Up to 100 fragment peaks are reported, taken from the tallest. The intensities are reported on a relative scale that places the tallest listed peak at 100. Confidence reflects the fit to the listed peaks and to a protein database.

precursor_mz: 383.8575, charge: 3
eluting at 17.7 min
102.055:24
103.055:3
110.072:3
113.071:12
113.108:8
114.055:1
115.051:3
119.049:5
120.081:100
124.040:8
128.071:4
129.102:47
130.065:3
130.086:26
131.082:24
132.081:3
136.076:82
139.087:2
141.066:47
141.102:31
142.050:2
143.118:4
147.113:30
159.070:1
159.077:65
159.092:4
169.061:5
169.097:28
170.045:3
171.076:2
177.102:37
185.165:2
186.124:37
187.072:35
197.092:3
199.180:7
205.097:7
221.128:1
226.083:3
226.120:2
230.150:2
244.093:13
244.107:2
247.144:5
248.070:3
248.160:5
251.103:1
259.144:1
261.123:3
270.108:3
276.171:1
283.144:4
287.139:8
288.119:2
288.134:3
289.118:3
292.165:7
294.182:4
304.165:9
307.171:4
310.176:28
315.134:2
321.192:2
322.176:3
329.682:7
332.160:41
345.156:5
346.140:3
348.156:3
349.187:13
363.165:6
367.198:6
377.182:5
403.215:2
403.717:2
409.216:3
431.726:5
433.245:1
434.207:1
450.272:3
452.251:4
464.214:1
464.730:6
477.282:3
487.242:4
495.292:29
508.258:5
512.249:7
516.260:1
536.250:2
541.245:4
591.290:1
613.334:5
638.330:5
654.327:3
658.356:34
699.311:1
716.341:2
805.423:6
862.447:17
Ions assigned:
y1	147.11
y2	310.18
y3	495.29
y4	658.36
y4^2+	329.68
y5	805.42
y5^2+	403.22
y6	862.45
y6^2+	431.73
b2	159.08
b3	288.12
y1-18	129.10
y1-17	130.09
y2-18	292.17
y3-18	477.28
y7-18^2+	487.24
b2-18	141.07
b3-18	270.11
a2	131.08
internal-GE-18	169.06
internal-GF-28	177.10
internal-GE	187.07
internal-GF	205.10
internal-GEG-18	226.08
internal-GEG	244.09
internal-YK[+57.0215]-28	321.19
internal-YK[+57.0215]	349.19
internal-YK[+57.0215]Y	512.25
Imm-E	102.06
Imm-F	120.08
Imm-Y	136.08
Match: TGEGFYK[+57.0215]YK
Estimated probability: 75%
Next best: another sequence or form 25%

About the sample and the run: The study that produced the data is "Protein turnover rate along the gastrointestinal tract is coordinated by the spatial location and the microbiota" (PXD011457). Species sampled: Mus musculus. Experimental condition: fraction: SAX fraction pH 3. Protein cleavage by trypsin. Dissociation method: HCD.